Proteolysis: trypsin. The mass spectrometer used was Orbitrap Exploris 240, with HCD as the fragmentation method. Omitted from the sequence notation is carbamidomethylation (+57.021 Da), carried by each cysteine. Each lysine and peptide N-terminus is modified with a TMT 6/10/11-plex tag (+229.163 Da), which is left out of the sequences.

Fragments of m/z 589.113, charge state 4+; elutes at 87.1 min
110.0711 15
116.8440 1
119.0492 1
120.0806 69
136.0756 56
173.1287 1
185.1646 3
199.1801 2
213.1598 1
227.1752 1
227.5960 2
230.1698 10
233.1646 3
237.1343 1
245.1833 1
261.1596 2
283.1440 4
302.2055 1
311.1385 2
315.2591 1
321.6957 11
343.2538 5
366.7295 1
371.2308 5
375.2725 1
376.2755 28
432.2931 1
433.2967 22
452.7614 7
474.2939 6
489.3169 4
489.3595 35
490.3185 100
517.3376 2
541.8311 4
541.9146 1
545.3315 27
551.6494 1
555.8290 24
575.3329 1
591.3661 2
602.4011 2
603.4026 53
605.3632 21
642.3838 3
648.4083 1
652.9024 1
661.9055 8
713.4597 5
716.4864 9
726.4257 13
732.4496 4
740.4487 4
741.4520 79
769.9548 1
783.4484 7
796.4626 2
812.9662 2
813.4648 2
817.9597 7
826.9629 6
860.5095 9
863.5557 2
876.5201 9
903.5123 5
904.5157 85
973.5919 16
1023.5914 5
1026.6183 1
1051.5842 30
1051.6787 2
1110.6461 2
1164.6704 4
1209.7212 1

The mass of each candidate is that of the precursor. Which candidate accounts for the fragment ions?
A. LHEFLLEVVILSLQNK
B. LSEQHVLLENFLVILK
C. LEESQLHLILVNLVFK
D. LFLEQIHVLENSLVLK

D - LFLEQIHVLENSLVLK.

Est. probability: 0.99
Assigned peaks: 110.0711 imm H, 120.0806 imm F, 185.1646 internal-VL-CO, 213.1598 internal-VL, 230.1698 intact tag, 233.1646 internal-FL-CO, 237.1343 internal-HV, 245.1833 y2²⁺, 261.1596 internal-FL, 315.2591 a1, 343.2538 b1, 376.2755 y1, 489.3595 y2, 490.3185 b2, 555.8290 b7²⁺, 603.4026 b3, 605.3632 b8²⁺, 652.9024 b9-H2O²⁺, 661.9055 b9²⁺, 726.4257 b10²⁺, 732.4496 b4, 783.4484 b11²⁺, 817.9597 b12-H2O²⁺, 826.9629 b12²⁺, 860.5095 b5, 973.5919 b6, 1110.6461 b7, 1209.7212 b8
Further peaks fit a co-eluting peptide: IMAPVYFILGGK [z=3] - 433.2967 y2, 474.2939 b2, 545.3315 b3, 642.3838 b4, 716.4864 y5, 741.4520 b5, 863.5557 y6, 904.5157 b6, 1026.6183 y7, 1051.5842 b7, 1164.6704 b8